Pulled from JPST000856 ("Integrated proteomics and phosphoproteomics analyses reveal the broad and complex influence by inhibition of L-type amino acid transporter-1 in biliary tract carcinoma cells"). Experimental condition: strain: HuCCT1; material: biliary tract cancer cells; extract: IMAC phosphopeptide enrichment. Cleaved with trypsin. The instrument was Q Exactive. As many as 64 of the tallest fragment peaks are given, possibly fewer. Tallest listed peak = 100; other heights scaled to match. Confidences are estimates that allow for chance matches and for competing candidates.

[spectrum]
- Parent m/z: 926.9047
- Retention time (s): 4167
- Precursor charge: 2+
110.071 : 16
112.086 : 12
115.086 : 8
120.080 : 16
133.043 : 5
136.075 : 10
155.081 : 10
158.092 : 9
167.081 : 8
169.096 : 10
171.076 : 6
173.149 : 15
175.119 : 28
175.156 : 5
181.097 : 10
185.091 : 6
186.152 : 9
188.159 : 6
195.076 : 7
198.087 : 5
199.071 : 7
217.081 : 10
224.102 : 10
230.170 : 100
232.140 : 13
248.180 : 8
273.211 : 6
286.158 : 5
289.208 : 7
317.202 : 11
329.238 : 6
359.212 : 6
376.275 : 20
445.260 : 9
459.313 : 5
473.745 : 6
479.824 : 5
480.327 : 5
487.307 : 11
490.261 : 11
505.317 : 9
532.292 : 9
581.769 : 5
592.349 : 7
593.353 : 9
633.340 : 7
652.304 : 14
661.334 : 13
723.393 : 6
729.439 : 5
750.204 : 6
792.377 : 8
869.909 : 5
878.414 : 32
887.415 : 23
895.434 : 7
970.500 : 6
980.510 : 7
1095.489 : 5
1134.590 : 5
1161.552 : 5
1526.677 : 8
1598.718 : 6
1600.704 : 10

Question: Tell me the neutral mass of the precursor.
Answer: That works out to 1851.795 Da: (m/z − 1.00728) × 2.

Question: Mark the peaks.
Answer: 175.119 y1; 232.140 y2; 652.304 y6; 317.202 b1; 445.260 b2; 532.292 b3; 661.334 b4; 792.377 b5; 158.092 y1-NH3; 289.208 a1; 633.340 a4; 112.086 imm. R-NH3; 120.080 imm. F; 230.170 tag ion

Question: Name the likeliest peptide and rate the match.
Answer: (+229.16)-SQSEMS(+79.97)LEGFSEGR (98%)

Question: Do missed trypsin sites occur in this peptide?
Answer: Missed sites: 0.

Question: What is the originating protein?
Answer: Diacylglycerol lipase-alpha (DAGLA, Q9Y4D2), residues 727 to 740.

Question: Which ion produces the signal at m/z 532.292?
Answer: The ion at m/z 532.292 is b3, corresponding to the first 3 residues (SQS), charge 1+.

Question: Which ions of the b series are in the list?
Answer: b1, b2, b3, b4 and b5.